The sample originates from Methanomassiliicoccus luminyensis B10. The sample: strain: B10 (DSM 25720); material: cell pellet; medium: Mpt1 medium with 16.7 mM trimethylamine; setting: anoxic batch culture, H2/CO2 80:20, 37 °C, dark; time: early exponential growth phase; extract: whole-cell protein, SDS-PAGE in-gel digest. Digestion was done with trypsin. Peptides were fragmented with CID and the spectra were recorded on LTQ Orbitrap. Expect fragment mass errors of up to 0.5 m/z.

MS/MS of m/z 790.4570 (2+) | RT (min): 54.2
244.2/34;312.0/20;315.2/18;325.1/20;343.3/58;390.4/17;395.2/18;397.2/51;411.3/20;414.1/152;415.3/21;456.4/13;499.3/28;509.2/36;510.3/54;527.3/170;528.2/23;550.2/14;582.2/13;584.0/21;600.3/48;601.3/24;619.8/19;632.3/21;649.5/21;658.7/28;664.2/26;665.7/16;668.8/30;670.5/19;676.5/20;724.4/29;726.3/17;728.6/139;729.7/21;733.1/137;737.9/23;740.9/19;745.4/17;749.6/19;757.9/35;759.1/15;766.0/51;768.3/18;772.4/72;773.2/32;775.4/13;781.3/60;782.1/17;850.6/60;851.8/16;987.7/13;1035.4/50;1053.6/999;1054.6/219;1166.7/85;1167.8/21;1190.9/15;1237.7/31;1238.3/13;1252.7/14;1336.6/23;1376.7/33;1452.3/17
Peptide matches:
1. DQVAIPLDKPISVGK [high]
Formula: C71H122N18O22 | Monoisotopic mass: 1578.8981 Da | Share of listed intensity explained: 71% | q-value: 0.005 | From protein: Methyl-coenzyme M reductase subunit gamma (MMINT_15650, R9T7E3) | Protein positions: 192-206 | Neutral mass: 1578.899 Da
Ion assignments: y6 at 600.3, y7 at 728.6, y10 at 1053.6, y11 at 1166.7, y11++ at 584.0, y12 at 1237.7, y13 at 1336.6, y14++ at 733.1, b2 at 244.2, b3 at 343.3, b4 at 414.1, b5 at 527.3, b13 at 1376.7, b4-NH3 at 397.2, b5-H2O at 509.2, b5-NH3 at 510.3, a5 at 499.3, b4 isotope at 415.3, b5 isotope at 528.2, y6 isotope at 601.3, y7 isotope at 729.7, y10 isotope at 1054.6, y11 isotope at 1167.8